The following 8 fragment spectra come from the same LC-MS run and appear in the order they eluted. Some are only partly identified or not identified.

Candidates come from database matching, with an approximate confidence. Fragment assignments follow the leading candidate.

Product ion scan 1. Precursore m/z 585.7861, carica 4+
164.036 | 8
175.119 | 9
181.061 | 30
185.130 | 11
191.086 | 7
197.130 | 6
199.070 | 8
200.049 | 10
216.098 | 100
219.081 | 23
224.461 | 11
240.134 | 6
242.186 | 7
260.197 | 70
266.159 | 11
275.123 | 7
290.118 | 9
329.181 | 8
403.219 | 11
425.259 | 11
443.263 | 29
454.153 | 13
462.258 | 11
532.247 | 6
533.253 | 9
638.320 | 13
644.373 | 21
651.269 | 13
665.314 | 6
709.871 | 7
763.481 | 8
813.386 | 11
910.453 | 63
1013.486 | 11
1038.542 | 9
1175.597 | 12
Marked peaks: {"185.130": "int LA", "191.086": "int AM(ox)-CO", "199.070": "b(2)-NH3", "216.098": "b(2)", "219.081": "int AM(ox)", "242.186": "y(2)-H2O", "260.197": "y(2)", "266.159": "int HK", "275.123": "int HH", "290.118": "int AM(ox)A", "329.181": "b(3)", "403.219": "int HHK", "462.258": "y(4)", "813.386": "y(7)", "910.453": "y(8)", "1038.542": "y(9)", "1175.597": "y(10)"}
First choice: SQLAM(ox)AFFDHHKPSYTSDLK as its M+1 isotope
Estimated confidence: 90%
Modified residues: oxidation on M5
Precursor neutral mass: 2339.115 Da (M+1 peak)

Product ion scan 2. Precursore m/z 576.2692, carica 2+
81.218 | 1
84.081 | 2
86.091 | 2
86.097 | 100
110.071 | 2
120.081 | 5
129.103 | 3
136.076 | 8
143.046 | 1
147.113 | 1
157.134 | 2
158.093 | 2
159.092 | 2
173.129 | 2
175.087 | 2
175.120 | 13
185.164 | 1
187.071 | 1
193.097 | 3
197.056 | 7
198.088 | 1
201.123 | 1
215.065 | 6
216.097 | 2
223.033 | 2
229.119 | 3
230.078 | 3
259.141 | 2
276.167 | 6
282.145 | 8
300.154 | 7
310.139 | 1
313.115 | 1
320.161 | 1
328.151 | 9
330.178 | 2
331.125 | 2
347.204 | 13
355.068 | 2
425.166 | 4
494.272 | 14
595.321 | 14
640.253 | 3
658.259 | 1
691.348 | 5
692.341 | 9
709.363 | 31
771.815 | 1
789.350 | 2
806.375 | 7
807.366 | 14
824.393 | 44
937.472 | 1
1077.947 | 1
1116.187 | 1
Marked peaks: {"86.097": "imm. L/I", "120.081": "imm. F", "158.093": "y(1)-NH3", "175.120": "y(1)", "187.071": "a(2)", "197.056": "b(2)-H2O", "198.088": "int NT-H2O", "201.123": "int LD-CO", "215.065": "b(2)", "216.097": "int NT", "229.119": "int LD", "230.078": "int DN", "259.141": "y(2)-NH3", "276.167": "y(2)", "300.154": "a(3)", "310.139": "b(3)-H2O", "313.115": "int DNT-H2O", "320.161": "int TFA", "328.151": "b(3)", "330.178": "y(3)-NH3", "331.125": "int DNT", "347.204": "y(3)", "425.166": "b(4)-H2O", "494.272": "y(4)", "595.321": "y(5)", "640.253": "b(6)-H2O", "691.348": "y(6)-H2O", "692.341": "y(6)-NH3", "709.363": "y(6)", "806.375": "y(7)-H2O", "807.366": "y(7)-NH3", "824.393": "y(7)", "937.472": "y(8)"}
First choice: (fo)-DALDNTFATR
Estimated confidence: 85%
Modified residues: formylation on the N-terminus
Precursor neutral mass: 1150.524 Da

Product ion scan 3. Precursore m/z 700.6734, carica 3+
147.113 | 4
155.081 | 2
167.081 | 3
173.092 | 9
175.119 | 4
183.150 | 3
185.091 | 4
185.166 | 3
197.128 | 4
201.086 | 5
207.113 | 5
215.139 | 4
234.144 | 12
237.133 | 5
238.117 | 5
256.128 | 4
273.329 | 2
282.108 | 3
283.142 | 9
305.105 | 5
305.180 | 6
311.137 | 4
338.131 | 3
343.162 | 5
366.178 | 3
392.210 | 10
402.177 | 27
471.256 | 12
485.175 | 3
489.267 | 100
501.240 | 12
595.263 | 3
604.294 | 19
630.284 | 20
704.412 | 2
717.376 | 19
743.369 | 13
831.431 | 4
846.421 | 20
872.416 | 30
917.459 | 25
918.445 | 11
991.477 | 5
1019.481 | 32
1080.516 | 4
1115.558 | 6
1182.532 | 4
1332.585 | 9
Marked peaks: {"147.113": "y(1)", "167.081": "int PS-H2O", "173.092": "int AE-CO", "185.091": "int PS", "201.086": "int AE", "234.144": "y(2)", "237.133": "int HV", "238.117": "int PSA-H2O", "256.128": "int PSA", "283.142": "int FY-CO", "305.180": "y(3)", "311.137": "int FY", "343.162": "int PSAS", "366.178": "int HVE", "392.210": "y(4)", "402.177": "b(3)", "471.256": "y(5)-H2O", "489.267": "y(5)", "501.240": "b(4)", "604.294": "y(6)", "630.284": "b(5)", "717.376": "y(7)", "743.369": "b(6)", "846.421": "y(8)", "872.416": "b(7)", "917.459": "y(9)", "1019.481": "b(8)", "1080.516": "y(10)", "1182.532": "b(9)"}
First choice: TYHVELEFYAEIDPSASK as its M+1 isotope
Estimated confidence: 99%
Modified residues: none
Precursor neutral mass: 2098.998 Da (M+1 peak)

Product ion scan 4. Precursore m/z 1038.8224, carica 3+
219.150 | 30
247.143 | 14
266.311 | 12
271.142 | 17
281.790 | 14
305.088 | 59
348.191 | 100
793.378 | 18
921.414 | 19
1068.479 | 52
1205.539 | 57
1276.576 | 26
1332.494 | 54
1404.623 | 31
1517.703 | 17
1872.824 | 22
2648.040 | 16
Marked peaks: {"247.143": "int FV", "305.088": "int SC(cam)G", "348.191": "b(3)", "921.414": "y(8)", "1068.479": "y(9)", "1205.539": "y(10)", "1276.576": "y(11)", "1404.623": "y(12)", "1517.703": "y(13)"}
First choice: SIFVGNVDYSASPEEIQAHFQSC(cam)GSINR as its M+2 isotope
Estimated confidence: 75%
Also possible: SIFVGN(deam)VDYSASPEEIQAHFQSC(cam)GSINR as its M+1 isotope, 10%
Precursor neutral mass: 3113.445 Da (M+2 peak)

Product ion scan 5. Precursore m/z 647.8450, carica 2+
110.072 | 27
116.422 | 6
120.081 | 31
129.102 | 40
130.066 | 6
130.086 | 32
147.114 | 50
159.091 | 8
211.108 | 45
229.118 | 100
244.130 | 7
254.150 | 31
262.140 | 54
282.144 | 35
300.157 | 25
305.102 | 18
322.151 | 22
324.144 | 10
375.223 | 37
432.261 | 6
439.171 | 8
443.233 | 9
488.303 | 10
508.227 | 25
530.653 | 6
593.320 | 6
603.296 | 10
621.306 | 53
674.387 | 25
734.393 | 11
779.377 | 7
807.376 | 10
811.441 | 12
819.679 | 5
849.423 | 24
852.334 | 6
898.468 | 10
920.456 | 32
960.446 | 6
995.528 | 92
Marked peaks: {"110.072": "imm. H", "129.102": "y(1)-H2O", "130.086": "y(1)-NH3", "147.114": "y(1)", "159.091": "imm. W", "211.108": "b(2)-H2O", "229.118": "b(2)", "244.130": "y(2)-H2O", "262.140": "y(2)", "282.144": "b(3)-H2O", "300.157": "b(3)", "322.151": "int PSH", "324.144": "int HW", "375.223": "y(3)", "488.303": "y(4)", "508.227": "int PSHW", "603.296": "b(6)-H2O", "621.306": "b(6)", "674.387": "y(5)", "734.393": "int PSHWLL", "779.377": "a(7)", "807.376": "b(7)", "811.441": "y(6)", "898.468": "y(7)", "920.456": "b(8)", "995.528": "y(8)"}
First choice: (fo)-LSAPSHWLLDK
Estimated confidence: 80%
Also possible: LS(fo)APSHWLLDK, 10%
Precursor neutral mass: 1293.675 Da

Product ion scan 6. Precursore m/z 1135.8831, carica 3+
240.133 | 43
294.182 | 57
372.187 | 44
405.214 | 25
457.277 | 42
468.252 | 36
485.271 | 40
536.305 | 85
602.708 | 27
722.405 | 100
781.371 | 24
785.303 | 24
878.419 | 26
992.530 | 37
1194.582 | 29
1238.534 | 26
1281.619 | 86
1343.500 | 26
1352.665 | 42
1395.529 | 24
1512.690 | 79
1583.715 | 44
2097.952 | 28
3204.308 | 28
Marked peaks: {"240.133": "b(3)-H2O", "294.182": "y(2)", "372.187": "b(4)", "405.214": "y(3)-H2O", "457.277": "a(5)", "485.271": "b(5)", "536.305": "y(4)", "722.405": "y(6)", "992.530": "y(9)", "1194.582": "y(11)", "1281.619": "y(12)", "1352.665": "y(13)", "1512.690": "y(14)", "1583.715": "y(15)"}
First choice: ASVNIVSWSPHEAGC(cam)LLAC(cam)ASSDGNVSVLEFK as its M+1 isotope
Estimated confidence: 90%
Modified residues: carbamidomethylation on C15 and carbamidomethylation on C19
Precursor neutral mass: 3404.627 Da (M+1 peak)

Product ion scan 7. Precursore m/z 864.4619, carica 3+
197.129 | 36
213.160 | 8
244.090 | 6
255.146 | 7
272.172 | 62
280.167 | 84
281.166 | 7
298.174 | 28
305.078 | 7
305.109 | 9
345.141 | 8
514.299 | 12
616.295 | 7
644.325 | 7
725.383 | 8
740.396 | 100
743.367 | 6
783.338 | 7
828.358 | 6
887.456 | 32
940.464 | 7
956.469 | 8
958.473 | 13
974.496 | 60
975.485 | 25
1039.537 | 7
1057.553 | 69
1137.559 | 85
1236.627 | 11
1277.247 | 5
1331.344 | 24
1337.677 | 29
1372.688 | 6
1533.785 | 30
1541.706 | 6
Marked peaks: {"197.129": "int VP", "213.160": "b(2)", "255.146": "y(2)-NH3", "272.172": "y(2)", "280.167": "int PVT-H2O", "298.174": "int PVT", "345.141": "int TQD", "514.299": "y(4)", "644.325": "b(6)", "725.383": "b(7)-H2O", "740.396": "y(6)", "887.456": "y(7)", "974.496": "y(8)", "1039.537": "b(10)-H2O", "1057.553": "b(10)", "1137.559": "y(9)", "1236.627": "y(10)", "1337.677": "y(11)", "1533.785": "y(13)"}
First choice: VLTQDSVTNVPVTVYSFPELEPR as its M+1 isotope
Estimated confidence: 99%
Modified residues: none
Precursor neutral mass: 2590.364 Da (M+1 peak)

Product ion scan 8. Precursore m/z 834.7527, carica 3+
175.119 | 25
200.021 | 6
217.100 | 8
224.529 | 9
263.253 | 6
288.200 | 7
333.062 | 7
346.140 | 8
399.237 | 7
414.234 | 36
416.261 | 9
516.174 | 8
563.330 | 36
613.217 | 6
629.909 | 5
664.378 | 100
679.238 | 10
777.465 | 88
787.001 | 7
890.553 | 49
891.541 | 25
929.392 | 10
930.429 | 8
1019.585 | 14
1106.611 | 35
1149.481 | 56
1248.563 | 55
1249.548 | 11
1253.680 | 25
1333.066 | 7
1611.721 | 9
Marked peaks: {"175.119": "y(1)", "288.200": "y(2)", "399.237": "y(3)-NH3", "414.234": "b(4)", "416.261": "y(3)", "516.174": "int PC(cam)EE", "563.330": "y(4)", "664.378": "y(5)", "679.238": "int PC(cam)EEY", "777.465": "y(6)", "890.553": "y(7)", "929.392": "b(8)", "1019.585": "y(8)", "1106.611": "y(9)", "1149.481": "b(10)", "1248.563": "b(11)", "1253.680": "y(10)", "1611.721": "b(14)"}
First choice: KGEVPC(cam)EEYGVFSEILTFQIR as its M+1 isotope
Estimated confidence: 99%
Modified residues: carbamidomethylation on C6
Precursor neutral mass: 2501.236 Da (M+1 peak)

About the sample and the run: Sampled organism(s): Sordaria macrospora. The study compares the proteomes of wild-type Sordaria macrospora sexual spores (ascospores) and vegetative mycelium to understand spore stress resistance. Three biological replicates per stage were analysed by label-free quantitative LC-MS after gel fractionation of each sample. Experimental condition: genotype: wild type; medium: SWG medium. Protease: trypsin. MS/MS on Q Exactive HF, fragmentation by HCD.